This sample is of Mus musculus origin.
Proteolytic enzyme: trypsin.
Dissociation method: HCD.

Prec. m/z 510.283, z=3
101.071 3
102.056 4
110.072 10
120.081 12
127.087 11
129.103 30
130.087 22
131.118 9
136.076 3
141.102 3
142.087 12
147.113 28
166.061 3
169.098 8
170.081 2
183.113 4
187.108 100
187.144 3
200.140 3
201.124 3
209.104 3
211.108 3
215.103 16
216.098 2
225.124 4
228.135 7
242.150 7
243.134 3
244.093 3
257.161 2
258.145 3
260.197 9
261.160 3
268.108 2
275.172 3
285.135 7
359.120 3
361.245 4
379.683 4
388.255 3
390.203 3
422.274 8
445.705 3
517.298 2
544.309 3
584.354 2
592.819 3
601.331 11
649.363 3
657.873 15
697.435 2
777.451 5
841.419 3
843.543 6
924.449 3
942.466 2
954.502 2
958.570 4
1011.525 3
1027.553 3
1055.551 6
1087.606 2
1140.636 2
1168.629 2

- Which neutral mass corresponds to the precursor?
  Mass (neutral) 1527.827 Da, computed as (m/z − 1.00728) × 3.

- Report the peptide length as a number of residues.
  13 amino acid residues.

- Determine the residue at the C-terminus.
  Lysine, symbol K.

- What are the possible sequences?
  DVLNEDVRNLTLK (confidence 99%)

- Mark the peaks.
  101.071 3 n/a
102.056 4 immonium E
110.072 10 n/a
120.081 12 n/a
127.087 11 n/a
129.103 30 y1-H2O
130.087 22 y1-NH3
131.118 9 n/a
136.076 3 n/a
141.102 3 n/a
142.087 12 n/a
147.113 28 y1
166.061 3 n/a
169.098 8 n/a
170.081 2 n/a
183.113 4 n/a
187.108 100 a2
187.144 3 n/a
200.140 3 int LN-CO
201.124 3 n/a
209.104 3 n/a
211.108 3 n/a
215.103 16 b2
216.098 2 int NE-CO
225.124 4 n/a
228.135 7 int LN
242.150 7 n/a
243.134 3 n/a
244.093 3 int NE
257.161 2 n/a
258.145 3 n/a
260.197 9 y2
261.160 3 n/a
268.108 2 n/a
275.172 3 n/a
285.135 7 n/a
359.120 3 int NED
361.245 4 y3
379.683 4 n/a
388.255 3 n/a
390.203 3 n/a
422.274 8 y7(2+)
445.705 3 n/a
517.298 2 n/a
544.309 3 y9(2+)
584.354 2 n/a
592.819 3 y10-NH3(2+)
601.331 11 y10(2+)
649.363 3 y11-NH3(2+)
657.873 15 y11(2+)
697.435 2 n/a
777.451 5 n/a
841.419 3 n/a
843.543 6 y7
924.449 3 b8-NH3
942.466 2 n/a
954.502 2 n/a
958.570 4 y8
1011.525 3 n/a
1027.553 3 n/a
1055.551 6 n/a
1087.606 2 y9
1140.636 2 n/a
1168.629 2 n/a

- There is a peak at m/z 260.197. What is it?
  m/z: 260.197 | Ion: y2 | Description: the last 2 residues (LK), charge 1+

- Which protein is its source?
  Rho-associated protein kinase 2 (Rock2, P70336), residues 783 to 795.